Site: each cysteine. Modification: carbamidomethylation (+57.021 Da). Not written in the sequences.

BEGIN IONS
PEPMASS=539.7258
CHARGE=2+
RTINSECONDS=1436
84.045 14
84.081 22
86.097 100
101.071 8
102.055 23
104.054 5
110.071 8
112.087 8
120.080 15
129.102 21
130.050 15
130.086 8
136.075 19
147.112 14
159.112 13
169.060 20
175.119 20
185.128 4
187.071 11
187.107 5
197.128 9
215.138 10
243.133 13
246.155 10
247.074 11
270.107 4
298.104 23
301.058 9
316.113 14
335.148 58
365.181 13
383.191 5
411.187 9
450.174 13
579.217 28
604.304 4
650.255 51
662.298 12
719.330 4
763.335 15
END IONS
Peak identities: y1 +R 175.12, y2 +C 335.15, y3 +D 450.17, y4 +E 579.22, y5 +A 650.26, y6 +L 763.34, b2 +EG 187.07, b3 +E 316.11, b2-H2O 169.06, b3-H2O 298.10, b4-H2O 411.19, a1 102.06, LA internal 185.13, EL-CO internal 215.14, EL internal 243.13, imm(E-H2O) 84.05, imm(L/I) 86.10, imm(R-NH3) 112.09
Likeliest peptide: EGELAEDCR
Confidence in the match: very high, 99%
Lower-ranked matches: nothing close
Modified residues: only the fixed ones
Molecular formula: C41H67N13O19S
Calculated monoisotopic mass: 1077.4397 Da
Error: -2.4 ppm
Bonds covered: 7 of 8
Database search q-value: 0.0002
Taxon: Saccharomyces cerevisiae
Precursor neutral mass: 1077.437 Da
Stretches of unproven order: E1-G2

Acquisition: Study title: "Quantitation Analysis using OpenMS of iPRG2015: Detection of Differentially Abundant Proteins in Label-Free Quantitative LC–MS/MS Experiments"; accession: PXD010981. Species sampled: Saccharomyces cerevisiae. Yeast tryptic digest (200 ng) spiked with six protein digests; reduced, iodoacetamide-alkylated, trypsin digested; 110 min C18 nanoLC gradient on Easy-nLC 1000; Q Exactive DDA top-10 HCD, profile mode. Experimental condition: strain: S288c (ATCC 204508); material: tryptic digest of whole cells with spiked-in protein digests; spike-in mixture: sample 1. Protease: trypsin. Instrument: Q Exactive, HCD.